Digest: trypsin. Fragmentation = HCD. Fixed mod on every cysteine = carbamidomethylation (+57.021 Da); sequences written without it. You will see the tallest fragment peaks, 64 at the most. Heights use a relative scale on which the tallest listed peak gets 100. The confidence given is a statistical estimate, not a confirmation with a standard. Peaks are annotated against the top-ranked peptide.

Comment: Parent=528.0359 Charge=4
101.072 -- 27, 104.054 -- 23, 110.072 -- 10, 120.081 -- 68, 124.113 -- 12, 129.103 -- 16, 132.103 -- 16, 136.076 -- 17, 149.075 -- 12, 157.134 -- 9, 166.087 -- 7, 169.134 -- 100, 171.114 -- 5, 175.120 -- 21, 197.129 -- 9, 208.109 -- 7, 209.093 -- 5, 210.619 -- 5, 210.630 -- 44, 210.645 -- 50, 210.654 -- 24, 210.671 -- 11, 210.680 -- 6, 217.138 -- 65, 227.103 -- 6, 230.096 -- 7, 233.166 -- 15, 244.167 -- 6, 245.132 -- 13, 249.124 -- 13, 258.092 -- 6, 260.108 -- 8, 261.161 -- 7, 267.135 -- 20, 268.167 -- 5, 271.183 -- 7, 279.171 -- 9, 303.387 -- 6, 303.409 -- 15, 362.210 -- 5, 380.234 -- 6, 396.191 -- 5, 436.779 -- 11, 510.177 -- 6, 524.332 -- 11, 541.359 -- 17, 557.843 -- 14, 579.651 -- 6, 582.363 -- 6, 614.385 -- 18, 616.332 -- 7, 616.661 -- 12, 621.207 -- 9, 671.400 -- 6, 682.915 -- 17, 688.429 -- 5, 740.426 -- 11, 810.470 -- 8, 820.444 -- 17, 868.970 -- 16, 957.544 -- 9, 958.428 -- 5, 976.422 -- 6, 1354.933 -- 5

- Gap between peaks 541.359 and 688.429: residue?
  A residue mass of 147.068, that of phenylalanine (F), matches the observed gap of 147.070.

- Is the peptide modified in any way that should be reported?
  No reportable modification.

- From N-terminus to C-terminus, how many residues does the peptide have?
  The peptide is 17 residues long.

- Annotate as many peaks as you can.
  {"175.120": "y1", "541.359": "y4", "271.183": "y4(2+)", "688.429": "y5", "380.234": "y6(2+)", "436.779": "y7(2+)", "557.843": "y9(2+)", "614.385": "y10(2+)", "682.915": "y11(2+)", "740.426": "y12(2+)", "820.444": "y13(2+)", "868.970": "y14(2+)", "579.651": "y14(3+)", "245.132": "b2", "524.332": "y4-NH3", "671.400": "y5-NH3", "217.138": "a2", "510.177": "internal-PCDH", "101.072": "imm Q", "104.054": "imm M", "110.072": "imm H", "120.081": "imm F"}

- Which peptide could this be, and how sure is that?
  LMQPCDHIIEIAFPLRR (firm)

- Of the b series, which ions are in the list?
  b2.

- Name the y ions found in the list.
  y1, y4, y5, y6, y7, y9, y10, y11, y12, y13 and y14.

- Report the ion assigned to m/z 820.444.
  m/z 820.444 is due to y13(2+), that is, the last 13 residues (CDHIIEIAFPLRR), charge 2+.

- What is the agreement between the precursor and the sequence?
  Calculated m/z: 528.0329; error: +5.8 ppm.